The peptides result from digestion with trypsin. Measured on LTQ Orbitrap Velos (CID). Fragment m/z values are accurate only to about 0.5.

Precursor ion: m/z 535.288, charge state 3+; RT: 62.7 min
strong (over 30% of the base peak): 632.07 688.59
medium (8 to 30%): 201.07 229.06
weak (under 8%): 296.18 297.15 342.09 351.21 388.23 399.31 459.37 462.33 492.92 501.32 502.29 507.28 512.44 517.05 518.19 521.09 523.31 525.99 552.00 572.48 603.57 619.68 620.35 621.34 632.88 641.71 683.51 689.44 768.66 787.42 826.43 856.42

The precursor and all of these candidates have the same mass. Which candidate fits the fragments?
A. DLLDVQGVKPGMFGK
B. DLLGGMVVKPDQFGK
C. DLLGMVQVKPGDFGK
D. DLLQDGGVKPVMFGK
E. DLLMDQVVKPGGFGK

Select C (DLLGMVQVKPGDFGK).

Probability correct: 99%
Peak identities:
201.07	a2
229.06	b2
459.37	y13^3
492.92	b9^2
603.57	y11^2
620.35	y6
621.34	y6+i
632.07	y12^2
688.59	y13^2